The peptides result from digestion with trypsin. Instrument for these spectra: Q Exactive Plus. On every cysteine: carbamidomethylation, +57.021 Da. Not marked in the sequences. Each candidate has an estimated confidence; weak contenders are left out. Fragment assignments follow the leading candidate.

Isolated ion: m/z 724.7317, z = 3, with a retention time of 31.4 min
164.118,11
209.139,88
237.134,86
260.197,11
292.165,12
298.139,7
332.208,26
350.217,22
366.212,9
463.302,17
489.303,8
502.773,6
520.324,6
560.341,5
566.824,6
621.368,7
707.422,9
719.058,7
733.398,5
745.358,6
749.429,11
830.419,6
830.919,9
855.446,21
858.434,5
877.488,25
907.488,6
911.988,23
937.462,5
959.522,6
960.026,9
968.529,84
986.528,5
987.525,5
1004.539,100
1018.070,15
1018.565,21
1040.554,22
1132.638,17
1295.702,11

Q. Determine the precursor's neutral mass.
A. Multiplying (m/z − 1.00728) by 3 gives a neutral mass of 2171.173 Da.

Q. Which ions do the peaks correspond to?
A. [(260.20, "y2"), (489.30, "y4"), (560.34, "y5"), (907.49, "y8"), (1004.54, "y9"), (502.77, "y9^2+"), (1132.64, "y10"), (566.82, "y10^2+"), (1295.70, "y11"), (855.45, "y15^2+"), (911.99, "y16^2+"), (968.53, "y17^2+"), (1018.07, "y18^2+"), (237.13, "b2"), (350.22, "b3"), (463.30, "b4"), (520.32, "b5"), (621.37, "b6"), (749.43, "b7"), (877.49, "b8"), (1040.55, "b9"), (733.40, "b13^2+"), (986.53, "y9-18"), (959.52, "y17-18^2+"), (332.21, "b3-18"), (366.21, "b7-18^2+"), (209.14, "a2"), (719.06, "precursor-17^3+"), (292.17, "int. YK"), (298.14, "int. PAE"), (960.03, "y17-18^2+ isotope"), (987.53, "y9-18 isotope"), (1018.57, "y18^2+ isotope")]

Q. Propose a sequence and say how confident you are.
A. HVILGTQQYKPAEFATQIK
Probability: 99%
Competing matches: none

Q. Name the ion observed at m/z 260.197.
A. Identity of m/z 260.197: y2 - the last 2 residues (IK), charge 1+.